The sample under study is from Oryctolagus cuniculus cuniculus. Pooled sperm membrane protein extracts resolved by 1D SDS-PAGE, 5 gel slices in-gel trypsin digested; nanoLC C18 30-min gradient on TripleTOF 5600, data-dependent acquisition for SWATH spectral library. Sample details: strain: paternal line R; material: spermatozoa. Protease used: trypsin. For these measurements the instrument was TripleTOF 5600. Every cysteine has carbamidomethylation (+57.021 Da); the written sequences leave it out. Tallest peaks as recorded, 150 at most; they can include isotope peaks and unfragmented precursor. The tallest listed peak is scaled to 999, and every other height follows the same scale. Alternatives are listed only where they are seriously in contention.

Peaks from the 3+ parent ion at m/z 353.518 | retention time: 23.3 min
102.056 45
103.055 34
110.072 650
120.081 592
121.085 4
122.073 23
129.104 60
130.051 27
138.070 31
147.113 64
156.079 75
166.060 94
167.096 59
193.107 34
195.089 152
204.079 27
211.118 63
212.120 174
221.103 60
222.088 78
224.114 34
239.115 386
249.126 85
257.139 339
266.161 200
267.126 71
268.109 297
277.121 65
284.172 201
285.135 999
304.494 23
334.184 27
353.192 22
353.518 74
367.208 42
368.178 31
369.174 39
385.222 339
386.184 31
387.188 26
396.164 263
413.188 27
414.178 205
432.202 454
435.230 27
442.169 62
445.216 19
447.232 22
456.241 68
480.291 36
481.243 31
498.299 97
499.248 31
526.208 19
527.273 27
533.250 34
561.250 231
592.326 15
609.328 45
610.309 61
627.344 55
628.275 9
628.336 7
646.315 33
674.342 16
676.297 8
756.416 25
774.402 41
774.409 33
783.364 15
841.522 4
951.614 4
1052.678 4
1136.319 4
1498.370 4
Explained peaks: 147.113 y1, 284.172 y2, 385.222 y3, 498.299 y4, 627.344 y5, 774.409 y6, 456.241 y7++, 304.494 y7+++, 285.135 b2, 432.202 b3, 561.250 b4, 674.342 b5, 129.104 y1-H2O, 266.161 y2-H2O, 367.208 y3-H2O, 480.291 y4-H2O, 609.328 y5-H2O, 610.309 y5-NH3, 756.416 y6-H2O, 447.232 y7-H2O++, 267.126 b2-H2O, 257.139 a2, 533.250 a4, 353.518 p+++, 211.118 internal TH-CO, 221.103 internal TH-H2O, 239.115 internal TH, 249.126 internal FE-CO, 277.121 internal FE, 396.164 internal HFE-H2O, 414.178 internal HFE, 481.243 internal EITH, 102.056 imm. E, 110.072 imm. H, 120.081 imm. F, 121.085 imm. F isotope
Suggested sequence: FHFEITHK [0.99]
Theoretical neutral mass: 1057.5345 Da
Matched intensity: 78%
Bond coverage: 7 of 7
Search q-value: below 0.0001
Protein: A-kinase anchoring protein 3 (AKAP3, G1SGI7)
Protein positions: 107-114
Measured neutral mass: 1057.532 Da
Order not shown by the fragments: none